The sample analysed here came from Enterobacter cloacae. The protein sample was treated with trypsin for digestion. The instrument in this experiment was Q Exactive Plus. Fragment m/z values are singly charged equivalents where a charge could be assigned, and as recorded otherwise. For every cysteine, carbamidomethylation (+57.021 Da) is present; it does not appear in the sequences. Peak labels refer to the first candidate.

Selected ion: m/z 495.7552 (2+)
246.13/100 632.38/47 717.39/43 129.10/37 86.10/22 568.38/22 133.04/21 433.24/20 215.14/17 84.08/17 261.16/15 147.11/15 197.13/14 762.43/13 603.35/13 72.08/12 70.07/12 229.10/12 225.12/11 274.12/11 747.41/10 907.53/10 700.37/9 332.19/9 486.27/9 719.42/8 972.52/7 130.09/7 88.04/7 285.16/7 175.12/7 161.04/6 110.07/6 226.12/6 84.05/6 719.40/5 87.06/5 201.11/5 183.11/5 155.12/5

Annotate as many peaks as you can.
y1 = 147.11, y2 = 261.16, y3 = 332.19, y4 = 433.24, y6 = 603.35, y7 = 717.39, b2 = 274.12, y1-H2O = 129.10, y1-NH3 = 130.09, y7-NH3 = 700.37, a1 = 133.04, a2 = 246.13, internal IT-H2O = 197.13, internal IT = 215.14, internal ING = 285.16, imm. K-NH3 = 84.08, imm. L/I = 86.10, imm. N = 87.06

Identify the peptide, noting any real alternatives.
CINGITANK [0.99]

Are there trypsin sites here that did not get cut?
No site was missed.

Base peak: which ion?
The ion a2 accounts for m/z 246.13: the first 2 residues (CI), charge 1+, minus CO.

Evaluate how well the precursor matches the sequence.
Theoretical m/z = 495.7555, thus error = -0.6 ppm.